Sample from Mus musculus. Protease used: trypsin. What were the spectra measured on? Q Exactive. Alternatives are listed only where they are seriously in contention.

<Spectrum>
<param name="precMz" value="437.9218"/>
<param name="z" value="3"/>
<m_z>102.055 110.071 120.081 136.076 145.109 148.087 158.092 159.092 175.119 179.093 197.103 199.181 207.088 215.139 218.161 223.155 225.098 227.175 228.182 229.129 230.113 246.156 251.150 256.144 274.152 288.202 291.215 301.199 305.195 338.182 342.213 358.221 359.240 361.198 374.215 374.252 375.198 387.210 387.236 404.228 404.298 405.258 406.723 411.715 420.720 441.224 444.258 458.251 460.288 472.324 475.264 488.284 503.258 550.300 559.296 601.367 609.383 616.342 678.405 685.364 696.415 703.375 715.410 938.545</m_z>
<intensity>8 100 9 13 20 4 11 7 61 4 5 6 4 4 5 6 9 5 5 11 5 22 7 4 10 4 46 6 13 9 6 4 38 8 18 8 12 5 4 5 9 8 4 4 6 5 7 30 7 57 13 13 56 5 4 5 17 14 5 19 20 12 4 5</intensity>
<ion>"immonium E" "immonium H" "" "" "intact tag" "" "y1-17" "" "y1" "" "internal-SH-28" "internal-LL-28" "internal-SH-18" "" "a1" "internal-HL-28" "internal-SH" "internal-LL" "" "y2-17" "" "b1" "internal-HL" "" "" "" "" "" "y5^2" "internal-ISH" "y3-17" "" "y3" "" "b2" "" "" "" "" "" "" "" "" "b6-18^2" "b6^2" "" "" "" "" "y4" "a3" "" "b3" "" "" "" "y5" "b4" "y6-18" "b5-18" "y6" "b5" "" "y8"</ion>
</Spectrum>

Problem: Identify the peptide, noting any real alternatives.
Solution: (+144.10)-TQEISHLLAR (99%)

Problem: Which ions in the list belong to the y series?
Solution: y1, y3, y4, y5, y6 and y8.

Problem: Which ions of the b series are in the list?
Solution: b1, b2, b3, b4, b5 and b6.